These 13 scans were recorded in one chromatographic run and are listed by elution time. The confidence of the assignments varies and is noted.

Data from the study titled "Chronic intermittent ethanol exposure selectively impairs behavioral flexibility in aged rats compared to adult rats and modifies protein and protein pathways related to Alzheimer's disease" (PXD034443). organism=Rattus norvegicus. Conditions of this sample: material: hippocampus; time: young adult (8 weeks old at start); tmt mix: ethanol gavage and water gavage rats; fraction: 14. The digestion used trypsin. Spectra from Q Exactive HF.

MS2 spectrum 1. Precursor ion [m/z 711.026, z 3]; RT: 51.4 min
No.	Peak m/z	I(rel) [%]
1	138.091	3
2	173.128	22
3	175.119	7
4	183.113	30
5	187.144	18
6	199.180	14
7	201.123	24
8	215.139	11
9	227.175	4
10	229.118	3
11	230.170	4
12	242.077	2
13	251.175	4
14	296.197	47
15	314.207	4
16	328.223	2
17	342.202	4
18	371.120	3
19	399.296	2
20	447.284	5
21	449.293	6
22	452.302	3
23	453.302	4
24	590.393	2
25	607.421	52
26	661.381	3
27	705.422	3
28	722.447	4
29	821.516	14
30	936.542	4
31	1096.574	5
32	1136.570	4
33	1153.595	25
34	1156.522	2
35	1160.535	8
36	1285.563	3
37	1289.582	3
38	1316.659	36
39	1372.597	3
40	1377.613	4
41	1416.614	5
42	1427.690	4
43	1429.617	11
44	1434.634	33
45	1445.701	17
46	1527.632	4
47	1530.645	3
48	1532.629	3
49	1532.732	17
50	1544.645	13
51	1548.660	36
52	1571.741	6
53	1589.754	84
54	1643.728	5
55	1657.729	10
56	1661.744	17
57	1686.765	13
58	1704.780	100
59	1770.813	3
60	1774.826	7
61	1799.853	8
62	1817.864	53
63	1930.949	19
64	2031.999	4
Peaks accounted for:
175.119  y(1)
607.421  y(2)
722.447  y(3)
821.516  y(4)
936.542  y(5)
1096.574  y(6)
1153.595  y(7)
1316.659  y(8)
1445.701  y(9)
1532.732  y(10)
1589.754  y(11)
1704.780  y(12)
1817.864  y(13)
1930.949  y(14)
2031.999  y(15)
201.123  b(2)
314.207  b(3)
590.393  y(2)-NH3
705.422  y(3)-NH3
1136.570  y(7)-NH3
1427.690  y(9)-H2O
1571.741  y(11)-H2O
1686.765  y(12)-H2O
1799.853  y(13)-H2O
183.113  b(2)-H2O
296.197  b(3)-H2O
173.128  a(2)
187.144  internal TL-CO
199.180  internal LL-CO
215.139  internal TL
227.175  internal LL
229.118  internal LD
328.223  internal TLL
342.202  internal LLD
Assignment: VTLLDGSEYGC(cam)DVDK(tmtpro)R, probability 99%
Elemental formula: C84[13C]7H148N22[15N]2O32S
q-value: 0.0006

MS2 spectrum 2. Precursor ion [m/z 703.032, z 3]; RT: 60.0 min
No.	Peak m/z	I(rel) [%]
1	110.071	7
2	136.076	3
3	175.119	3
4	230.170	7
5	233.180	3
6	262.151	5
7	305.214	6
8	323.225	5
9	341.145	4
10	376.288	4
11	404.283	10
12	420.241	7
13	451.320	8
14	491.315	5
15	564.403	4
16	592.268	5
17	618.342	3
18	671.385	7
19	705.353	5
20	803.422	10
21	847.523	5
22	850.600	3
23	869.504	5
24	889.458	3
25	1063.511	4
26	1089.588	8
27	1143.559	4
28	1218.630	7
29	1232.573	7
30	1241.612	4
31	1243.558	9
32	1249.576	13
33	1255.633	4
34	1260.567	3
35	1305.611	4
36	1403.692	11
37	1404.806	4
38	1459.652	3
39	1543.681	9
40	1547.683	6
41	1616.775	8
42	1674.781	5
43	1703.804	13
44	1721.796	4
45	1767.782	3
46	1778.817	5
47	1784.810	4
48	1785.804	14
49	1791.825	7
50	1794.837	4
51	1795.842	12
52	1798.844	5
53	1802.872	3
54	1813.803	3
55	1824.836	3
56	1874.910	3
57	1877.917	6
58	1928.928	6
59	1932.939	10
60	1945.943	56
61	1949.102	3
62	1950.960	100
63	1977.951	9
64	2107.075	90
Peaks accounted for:
451.320  y(1)
564.403  y(2)
869.504  y(5)
1089.588  y(7)
1218.630  y(8)
1616.775  y(12)
1703.804  y(13)
404.283  b(1)
491.315  b(2)
889.458  b(6)
1543.681  b(12)
376.288  a(1)
2107.075  parent
136.076  immonium Y
305.214  whole tag
Assignment: (tmtpro)-VSPDGEEGYPGELK(tmtpro) and a sodium ion in place of a proton (+21.982 Da), position not fixed by the fragments, probability 40%

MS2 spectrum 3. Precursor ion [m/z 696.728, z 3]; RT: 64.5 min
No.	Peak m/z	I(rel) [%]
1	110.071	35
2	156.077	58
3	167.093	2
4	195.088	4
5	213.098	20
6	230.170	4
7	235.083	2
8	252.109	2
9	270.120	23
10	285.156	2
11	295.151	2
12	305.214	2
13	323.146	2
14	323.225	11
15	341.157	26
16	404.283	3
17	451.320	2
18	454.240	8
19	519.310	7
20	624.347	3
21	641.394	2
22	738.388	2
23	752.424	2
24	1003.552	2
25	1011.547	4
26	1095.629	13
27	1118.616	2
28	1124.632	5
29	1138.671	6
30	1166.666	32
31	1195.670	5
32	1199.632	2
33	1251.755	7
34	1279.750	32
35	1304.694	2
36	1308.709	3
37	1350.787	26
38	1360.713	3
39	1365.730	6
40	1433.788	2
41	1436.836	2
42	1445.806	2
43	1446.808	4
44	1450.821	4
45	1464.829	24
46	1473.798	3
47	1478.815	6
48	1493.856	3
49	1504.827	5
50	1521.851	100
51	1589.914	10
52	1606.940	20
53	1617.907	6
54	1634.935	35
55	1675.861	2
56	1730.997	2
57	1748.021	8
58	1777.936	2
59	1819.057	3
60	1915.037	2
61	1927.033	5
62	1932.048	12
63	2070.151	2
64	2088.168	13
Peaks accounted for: no assignments
Assignment: unidentified

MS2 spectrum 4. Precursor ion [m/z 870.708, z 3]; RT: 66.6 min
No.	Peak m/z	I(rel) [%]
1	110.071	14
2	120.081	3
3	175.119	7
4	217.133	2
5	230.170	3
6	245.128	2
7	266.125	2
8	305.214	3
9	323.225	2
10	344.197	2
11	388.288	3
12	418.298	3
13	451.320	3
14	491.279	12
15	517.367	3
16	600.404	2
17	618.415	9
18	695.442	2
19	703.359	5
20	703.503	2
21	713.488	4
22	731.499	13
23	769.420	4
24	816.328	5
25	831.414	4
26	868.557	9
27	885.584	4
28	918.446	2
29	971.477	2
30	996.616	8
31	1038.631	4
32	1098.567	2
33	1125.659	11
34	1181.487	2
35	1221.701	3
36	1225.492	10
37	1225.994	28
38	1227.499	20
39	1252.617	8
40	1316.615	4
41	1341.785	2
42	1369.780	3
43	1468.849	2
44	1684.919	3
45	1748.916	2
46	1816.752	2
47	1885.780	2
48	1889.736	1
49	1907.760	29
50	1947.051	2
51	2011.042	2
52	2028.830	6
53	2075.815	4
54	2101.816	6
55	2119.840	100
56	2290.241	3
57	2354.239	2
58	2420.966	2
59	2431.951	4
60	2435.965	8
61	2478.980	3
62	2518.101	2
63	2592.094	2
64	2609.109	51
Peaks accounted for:
175.119  y(1)
831.414  y(7)
918.446  y(8)
1907.760  y(15)
2119.840  y(17)
491.279  b(2)
703.359  b(4)
1889.736  y(15)-H2O
2101.816  y(17)-H2O
120.081  immonium F
305.214  whole tag
Assignment: (tmtpro)-ADPDFEC(cam)GWC(cam)QSPGQC(cam)TLR, carrying a sodium ion in place of a proton (+21.982 Da) at an undetermined site, probability 40%

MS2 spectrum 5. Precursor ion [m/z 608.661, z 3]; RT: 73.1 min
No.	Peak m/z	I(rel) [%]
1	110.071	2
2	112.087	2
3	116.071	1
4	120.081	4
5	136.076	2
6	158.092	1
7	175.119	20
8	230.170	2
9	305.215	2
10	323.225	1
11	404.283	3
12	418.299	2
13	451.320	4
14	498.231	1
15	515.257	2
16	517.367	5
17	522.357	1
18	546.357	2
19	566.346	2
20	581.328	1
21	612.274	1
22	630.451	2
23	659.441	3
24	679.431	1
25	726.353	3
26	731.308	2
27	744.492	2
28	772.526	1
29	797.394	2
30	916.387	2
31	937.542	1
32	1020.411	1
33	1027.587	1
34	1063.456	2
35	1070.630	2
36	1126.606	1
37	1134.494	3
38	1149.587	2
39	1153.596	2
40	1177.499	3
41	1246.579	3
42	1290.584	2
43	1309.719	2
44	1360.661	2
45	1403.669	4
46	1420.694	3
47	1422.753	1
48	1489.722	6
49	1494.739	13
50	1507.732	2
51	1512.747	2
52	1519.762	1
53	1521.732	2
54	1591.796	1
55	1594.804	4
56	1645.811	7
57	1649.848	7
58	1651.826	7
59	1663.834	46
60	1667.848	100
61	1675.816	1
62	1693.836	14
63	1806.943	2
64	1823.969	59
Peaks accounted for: no assignments
Assignment: unidentified

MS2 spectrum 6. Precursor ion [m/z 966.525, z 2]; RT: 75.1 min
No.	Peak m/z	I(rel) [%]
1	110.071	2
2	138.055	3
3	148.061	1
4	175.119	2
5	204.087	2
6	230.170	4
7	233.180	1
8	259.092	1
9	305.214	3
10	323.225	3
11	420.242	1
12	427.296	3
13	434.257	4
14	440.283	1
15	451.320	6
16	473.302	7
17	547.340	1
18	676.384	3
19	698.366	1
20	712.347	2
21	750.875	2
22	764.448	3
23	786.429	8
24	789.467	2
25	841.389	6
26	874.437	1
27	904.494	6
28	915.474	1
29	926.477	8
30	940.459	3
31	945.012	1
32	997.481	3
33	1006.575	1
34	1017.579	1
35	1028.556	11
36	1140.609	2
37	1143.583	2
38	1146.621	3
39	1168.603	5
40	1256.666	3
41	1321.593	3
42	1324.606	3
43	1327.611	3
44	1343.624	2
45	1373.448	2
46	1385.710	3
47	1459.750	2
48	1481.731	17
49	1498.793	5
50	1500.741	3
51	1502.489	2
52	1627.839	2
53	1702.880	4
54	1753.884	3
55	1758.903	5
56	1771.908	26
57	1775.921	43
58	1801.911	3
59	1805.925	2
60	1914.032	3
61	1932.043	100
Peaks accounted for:
451.320  y(1)
786.429  y(4)
915.474  y(5)
1028.556  y(6)
1143.583  y(7)
1256.666  y(8)
1385.710  y(9)
1498.793  y(10)
434.257  b(1)
547.340  b(2)
676.384  b(3)
789.467  b(4)
904.494  b(5)
1017.579  b(6)
1146.621  b(7)
1481.731  b(10)
1932.043  parent
305.214  whole tag
Assignment: (tmtpro)-EIEIDIEPTDK(tmtpro) plus a sodium ion in place of a proton (+21.982 Da), site not determined, probability 90%
Taxon: Rattus norvegicus

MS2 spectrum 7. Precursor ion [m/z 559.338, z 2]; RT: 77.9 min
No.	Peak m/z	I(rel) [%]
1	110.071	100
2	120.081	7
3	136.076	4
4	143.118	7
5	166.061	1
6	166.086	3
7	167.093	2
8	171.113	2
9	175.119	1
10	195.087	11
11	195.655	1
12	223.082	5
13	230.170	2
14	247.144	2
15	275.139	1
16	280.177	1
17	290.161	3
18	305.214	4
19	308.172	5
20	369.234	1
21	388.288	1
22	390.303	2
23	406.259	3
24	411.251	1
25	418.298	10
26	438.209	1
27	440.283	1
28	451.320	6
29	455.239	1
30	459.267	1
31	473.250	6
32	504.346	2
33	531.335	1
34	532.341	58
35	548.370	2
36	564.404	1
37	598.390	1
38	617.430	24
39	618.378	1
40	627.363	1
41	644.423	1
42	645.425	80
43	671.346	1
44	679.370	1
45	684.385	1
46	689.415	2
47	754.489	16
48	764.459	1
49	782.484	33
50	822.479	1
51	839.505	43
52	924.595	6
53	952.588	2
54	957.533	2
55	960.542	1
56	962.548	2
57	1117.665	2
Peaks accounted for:
166.086  y(1)
473.250  y(4)
418.298  b(1)
532.341  b(2)
645.425  b(3)
782.484  b(4)
839.505  b(5)
952.588  b(6)
455.239  y(4)-H2O
822.479  b(5)-NH3
411.251  b(5)-H2O^2
390.303  a(1)
504.346  a(2)
617.430  a(3)
754.489  a(4)
924.595  a(6)
1117.665  parent
143.118  internal GI-CO
167.093  internal HG-CO
171.113  internal GI
195.087  internal HG
308.172  internal IHG
110.071  immonium H
120.081  immonium F
305.214  whole tag
Assignment: (tmtpro)-INIHGIF, probability 95%
Elemental formula: C47[13C]7H85N11[15N]2O12
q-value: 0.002
Taxon: Rattus norvegicus

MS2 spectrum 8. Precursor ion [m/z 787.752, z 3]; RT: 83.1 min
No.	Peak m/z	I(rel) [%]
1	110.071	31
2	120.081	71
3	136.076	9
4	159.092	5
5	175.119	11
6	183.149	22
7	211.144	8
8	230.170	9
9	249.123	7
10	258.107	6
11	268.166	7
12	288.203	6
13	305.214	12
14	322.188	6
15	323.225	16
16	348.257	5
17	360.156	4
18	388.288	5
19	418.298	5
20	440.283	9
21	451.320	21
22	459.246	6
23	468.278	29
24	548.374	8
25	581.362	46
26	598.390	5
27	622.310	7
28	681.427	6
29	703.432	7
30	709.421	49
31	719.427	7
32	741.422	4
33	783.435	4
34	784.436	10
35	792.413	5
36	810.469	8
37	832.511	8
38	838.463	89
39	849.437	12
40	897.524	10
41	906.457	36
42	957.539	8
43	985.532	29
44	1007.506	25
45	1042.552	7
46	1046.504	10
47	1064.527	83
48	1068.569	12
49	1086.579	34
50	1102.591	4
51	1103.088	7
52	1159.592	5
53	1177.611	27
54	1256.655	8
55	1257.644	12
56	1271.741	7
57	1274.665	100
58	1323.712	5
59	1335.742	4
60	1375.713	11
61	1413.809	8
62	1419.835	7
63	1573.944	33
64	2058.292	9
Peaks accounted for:
175.119  y(1)
322.188  y(2)
459.246  y(3)
622.310  y(4)
792.413  y(6)
849.437  y(7)
906.457  y(8)
1007.506  y(9)
1064.527  y(10)
1177.611  y(11)
1274.665  y(12)
1375.713  y(13)
468.278  b(1)
581.362  b(2)
709.421  b(3)
838.463  b(4)
985.532  b(5)
1086.579  b(6)
1159.592  y(11)-H2O
1256.655  y(12)-H2O
1257.644  y(12)-NH3
1068.569  b(6)-H2O
440.283  a(1)
681.427  a(3)
810.469  a(4)
957.539  a(5)
183.149  internal PL-CO
211.144  internal PL
249.123  internal FT
258.107  internal QE
268.166  internal PLG
110.071  immonium H
120.081  immonium F
136.076  immonium Y
305.214  whole tag
Assignment: (tmtpro)-YLQEFTPLGTGGGLYHFR as its M+1 isotope, probability 99%
Elemental formula: C105[13C]7H163N25[15N]2O29
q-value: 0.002
Taxon: Rattus norvegicus

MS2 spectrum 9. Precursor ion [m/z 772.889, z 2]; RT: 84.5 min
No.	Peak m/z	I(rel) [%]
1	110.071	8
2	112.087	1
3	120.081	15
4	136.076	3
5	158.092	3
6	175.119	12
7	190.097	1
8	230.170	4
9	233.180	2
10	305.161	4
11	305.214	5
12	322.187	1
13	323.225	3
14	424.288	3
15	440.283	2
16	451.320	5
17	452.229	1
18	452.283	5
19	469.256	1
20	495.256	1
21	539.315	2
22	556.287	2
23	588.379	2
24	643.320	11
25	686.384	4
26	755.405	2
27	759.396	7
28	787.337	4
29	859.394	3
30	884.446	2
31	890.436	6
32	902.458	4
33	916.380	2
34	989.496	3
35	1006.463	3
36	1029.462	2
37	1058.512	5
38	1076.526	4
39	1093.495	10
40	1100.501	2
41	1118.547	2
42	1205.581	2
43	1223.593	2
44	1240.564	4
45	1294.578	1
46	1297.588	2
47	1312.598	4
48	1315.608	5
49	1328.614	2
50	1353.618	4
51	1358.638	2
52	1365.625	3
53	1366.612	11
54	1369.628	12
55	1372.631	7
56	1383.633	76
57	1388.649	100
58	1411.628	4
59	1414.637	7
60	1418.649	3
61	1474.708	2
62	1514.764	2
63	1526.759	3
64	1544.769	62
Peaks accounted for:
175.119  y(1)
322.187  y(2)
469.256  y(3)
556.287  y(4)
643.320  y(5)
859.394  y(7)
1006.463  y(8)
1093.495  y(9)
452.283  b(1)
539.315  b(2)
686.384  b(3)
902.458  b(5)
989.496  b(6)
1076.526  b(7)
1223.593  b(8)
158.092  y(1)-NH3
305.161  y(2)-NH3
452.229  y(3)-NH3
755.405  b(4)-H2O
884.446  b(5)-H2O
1058.512  b(7)-H2O
1205.581  b(8)-H2O
424.288  a(1)
1544.769  parent
112.087  immonium R-NH3
120.081  immonium F
305.214  whole tag
Assignment: (tmtpro)-FSFSESSFFR, probability 99%
Elemental formula: C67[13C]7H102N14[15N]2O20
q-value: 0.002
Taxon: Rattus norvegicus

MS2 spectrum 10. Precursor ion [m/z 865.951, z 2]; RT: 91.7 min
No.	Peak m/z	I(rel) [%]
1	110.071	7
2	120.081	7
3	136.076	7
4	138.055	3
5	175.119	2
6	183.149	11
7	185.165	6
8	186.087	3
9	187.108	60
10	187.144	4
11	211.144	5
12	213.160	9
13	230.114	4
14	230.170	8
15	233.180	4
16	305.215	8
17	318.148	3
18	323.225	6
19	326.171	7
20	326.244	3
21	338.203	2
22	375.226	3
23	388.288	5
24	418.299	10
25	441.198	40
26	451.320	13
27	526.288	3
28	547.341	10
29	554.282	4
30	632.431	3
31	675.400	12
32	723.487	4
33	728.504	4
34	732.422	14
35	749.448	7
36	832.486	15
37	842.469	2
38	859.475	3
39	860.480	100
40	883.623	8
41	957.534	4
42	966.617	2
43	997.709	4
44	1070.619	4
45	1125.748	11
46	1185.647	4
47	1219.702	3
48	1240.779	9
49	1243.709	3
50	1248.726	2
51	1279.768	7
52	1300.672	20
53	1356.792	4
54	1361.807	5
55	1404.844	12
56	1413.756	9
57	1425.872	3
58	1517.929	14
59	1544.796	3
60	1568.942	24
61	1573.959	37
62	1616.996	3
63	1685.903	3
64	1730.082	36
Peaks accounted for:
187.108  y(2)
318.148  y(3)
418.299  b(1)
547.341  b(2)
675.400  b(3)
732.422  b(4)
860.480  b(5)
957.534  b(6)
1070.619  b(7)
1185.647  b(8)
1300.672  b(9)
1413.756  b(10)
1544.796  b(11)
842.469  b(5)-H2O
832.486  a(5)
326.171  internal PID
441.198  internal PIDD
554.282  internal PIDDL
305.215  whole tag
Assignment: (tmtpro)-LEQGQPIDDLMPA, probability 99%
Elemental formula: C69[13C]7H124N16[15N]2O25S
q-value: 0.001
Taxon: Rattus norvegicus

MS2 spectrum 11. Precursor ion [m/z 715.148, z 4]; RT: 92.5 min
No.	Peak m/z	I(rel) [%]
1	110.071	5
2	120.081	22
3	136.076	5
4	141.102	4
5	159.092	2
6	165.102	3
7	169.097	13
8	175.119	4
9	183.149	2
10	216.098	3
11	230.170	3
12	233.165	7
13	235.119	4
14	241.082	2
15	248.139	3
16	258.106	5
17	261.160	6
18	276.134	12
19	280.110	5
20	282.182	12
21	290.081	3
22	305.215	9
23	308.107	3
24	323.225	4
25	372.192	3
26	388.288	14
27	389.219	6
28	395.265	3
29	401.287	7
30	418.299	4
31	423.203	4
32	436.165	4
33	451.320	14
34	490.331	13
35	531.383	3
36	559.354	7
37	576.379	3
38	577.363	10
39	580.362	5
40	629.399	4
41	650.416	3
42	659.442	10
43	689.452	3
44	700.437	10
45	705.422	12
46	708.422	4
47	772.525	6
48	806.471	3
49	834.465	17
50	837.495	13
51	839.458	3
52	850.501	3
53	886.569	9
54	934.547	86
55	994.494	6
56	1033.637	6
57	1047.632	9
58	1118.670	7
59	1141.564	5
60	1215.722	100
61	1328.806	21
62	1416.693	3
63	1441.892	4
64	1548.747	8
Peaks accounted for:
175.119  y(1)
401.287  y(3)
629.399  y(5)
700.437  y(6)
837.495  y(7)
934.547  y(8)
1047.632  y(9)
1118.670  y(10)
1215.722  y(11)
1328.806  y(12)
1441.892  y(13)
490.331  b(2)
577.363  b(3)
705.422  b(4)
834.465  b(5)
994.494  b(6)
1141.564  b(7)
1416.693  b(9)
850.501  y(15)-NH3^2
559.354  b(3)-H2O
806.471  a(5)
141.102  internal PA-CO
169.097  internal PA
216.098  internal SQ
233.165  internal FI-CO
235.119  internal PH
248.139  internal FQ-CO
258.106  internal QE
261.160  internal FI
276.134  internal FQ
280.110  internal C(cam)F-CO
282.182  internal LPA
290.081  internal EC(cam)
308.107  internal C(cam)F
389.219  internal QFI
395.265  internal ILPA
423.203  internal FQF
436.165  internal C(cam)FQ
110.071  immonium H
120.081  immonium F
305.215  whole tag
Assignment: K(tmtpro)GSQEC(cam)FQFILPALPHAIDLLR, probability 95%
Elemental formula: C125[13C]7H210N32[15N]2O34S
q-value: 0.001
Taxon: Rattus norvegicus

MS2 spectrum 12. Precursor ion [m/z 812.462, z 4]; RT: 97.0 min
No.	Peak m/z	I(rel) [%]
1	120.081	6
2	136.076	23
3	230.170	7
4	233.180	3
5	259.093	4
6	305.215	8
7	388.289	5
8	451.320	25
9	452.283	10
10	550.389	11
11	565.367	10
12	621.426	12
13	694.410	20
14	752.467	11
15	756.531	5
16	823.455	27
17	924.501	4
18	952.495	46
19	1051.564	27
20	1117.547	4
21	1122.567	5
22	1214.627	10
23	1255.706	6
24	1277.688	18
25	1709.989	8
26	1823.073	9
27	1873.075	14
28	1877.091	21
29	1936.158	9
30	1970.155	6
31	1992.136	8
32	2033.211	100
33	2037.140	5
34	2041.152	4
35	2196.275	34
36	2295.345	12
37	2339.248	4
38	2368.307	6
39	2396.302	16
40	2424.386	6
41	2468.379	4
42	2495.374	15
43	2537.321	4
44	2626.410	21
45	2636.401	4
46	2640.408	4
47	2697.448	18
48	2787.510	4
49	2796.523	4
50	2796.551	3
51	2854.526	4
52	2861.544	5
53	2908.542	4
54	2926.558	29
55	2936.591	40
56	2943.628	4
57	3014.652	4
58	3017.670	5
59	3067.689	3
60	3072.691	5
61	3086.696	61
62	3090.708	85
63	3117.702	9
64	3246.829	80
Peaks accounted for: no assignments
Assignment: unknown

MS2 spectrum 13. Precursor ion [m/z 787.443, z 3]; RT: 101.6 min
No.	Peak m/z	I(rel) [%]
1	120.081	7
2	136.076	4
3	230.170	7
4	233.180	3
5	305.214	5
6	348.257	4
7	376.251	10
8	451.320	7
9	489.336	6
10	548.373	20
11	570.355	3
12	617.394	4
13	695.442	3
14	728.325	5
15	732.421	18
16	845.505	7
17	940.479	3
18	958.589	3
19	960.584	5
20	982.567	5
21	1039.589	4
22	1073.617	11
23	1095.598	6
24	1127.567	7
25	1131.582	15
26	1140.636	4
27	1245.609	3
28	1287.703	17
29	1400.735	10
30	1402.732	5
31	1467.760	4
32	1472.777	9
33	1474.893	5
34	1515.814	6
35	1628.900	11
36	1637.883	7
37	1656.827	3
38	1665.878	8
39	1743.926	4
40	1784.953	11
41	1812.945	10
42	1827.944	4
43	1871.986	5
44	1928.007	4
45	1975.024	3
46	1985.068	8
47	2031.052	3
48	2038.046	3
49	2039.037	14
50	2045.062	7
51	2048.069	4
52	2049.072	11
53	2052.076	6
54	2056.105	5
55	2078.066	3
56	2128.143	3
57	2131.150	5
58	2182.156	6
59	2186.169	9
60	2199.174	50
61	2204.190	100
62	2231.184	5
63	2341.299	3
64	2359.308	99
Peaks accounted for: no assignments
Assignment: unknown